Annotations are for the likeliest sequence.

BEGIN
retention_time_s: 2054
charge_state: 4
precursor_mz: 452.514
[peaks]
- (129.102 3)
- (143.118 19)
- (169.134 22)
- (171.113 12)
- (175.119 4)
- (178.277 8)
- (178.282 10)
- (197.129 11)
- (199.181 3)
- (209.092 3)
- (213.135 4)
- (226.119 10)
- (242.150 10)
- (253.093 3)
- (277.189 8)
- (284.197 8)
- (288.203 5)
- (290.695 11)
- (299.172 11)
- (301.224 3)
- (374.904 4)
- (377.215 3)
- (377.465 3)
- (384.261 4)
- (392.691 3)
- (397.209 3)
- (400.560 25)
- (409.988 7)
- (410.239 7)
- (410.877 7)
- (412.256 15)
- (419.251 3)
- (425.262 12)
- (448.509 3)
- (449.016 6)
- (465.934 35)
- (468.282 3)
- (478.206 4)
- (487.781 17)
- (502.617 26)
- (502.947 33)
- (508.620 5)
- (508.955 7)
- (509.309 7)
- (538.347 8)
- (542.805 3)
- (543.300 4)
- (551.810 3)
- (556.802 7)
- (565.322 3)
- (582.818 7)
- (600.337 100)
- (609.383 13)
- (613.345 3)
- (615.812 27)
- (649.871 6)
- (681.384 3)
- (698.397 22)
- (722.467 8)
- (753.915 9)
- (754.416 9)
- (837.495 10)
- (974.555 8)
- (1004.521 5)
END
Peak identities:
m/z 175.119: y1 +R
m/z 288.203: y2 +L
m/z 425.262: y3 +H
m/z 213.135: y3++
m/z 538.347: y4 +I
m/z 609.383: y5 +A
m/z 722.467: y6 +I
m/z 837.495: y7 +D
m/z 419.251: y7++
m/z 974.555: y8 +H
m/z 487.781: y8++
m/z 551.810: y9++ +Q
m/z 600.337: y10++ +P
m/z 400.560: y10+++
m/z 649.871: y11++ +V
m/z 698.397: y12++ +P
m/z 465.934: y12+++
m/z 508.620: y13+++ +Q
m/z 409.988: y14++++ +I
m/z 565.322: y15+++ +G
m/z 171.113: b2 +LG
m/z 284.197: b3 +I
m/z 412.256: b4 +Q
m/z 509.309: b5 +P
m/z 542.805: y9-H2O++
m/z 753.915: y13-NH3++
m/z 143.118: a2
m/z 384.261: a4
m/z 169.134: internal PV-CO
m/z 197.129: internal PV
m/z 226.119: internal QP
m/z 242.150: internal IQ
m/z 253.093: internal HD
m/z 299.172: internal GIQ
m/z 478.206: internal PQHD
m/z 410.239: y14++++ isotope
m/z 508.955: y13+++ isotope
m/z 754.416: y13-NH3++ isotope
Sequences that fit:
* LGIQPVPQHDIAIHLR, very high, 99%
Theoretical neutral mass: 1806.0264 Da
Explained intensity: 71%
Protein match: Phenolic acid decarboxylase (bsdC, P94405)
Location: 174-189
Observed mass: 1806.027 Da
Stretches of unproven order: none

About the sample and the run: organism=Bacillus subtilis subsp. subtilis str. 168. In-cell crosslinking mass spectrometry with the cleavable crosslinker DSSO was used to map protein-protein interactions in Bacillus subtilis. For this dataset the soluble proteome of crosslinked cells was separated by protein size exclusion chromatography into pools, each digested, with crosslinked peptides enriched and fractionated by cation exchange and peptide size exclusion chromatography before LC-MS; results were used to validate AlphaFold-Multimer models. The peptides come from proteins digested with trypsin. Data were collected on Orbitrap Fusion Lumos.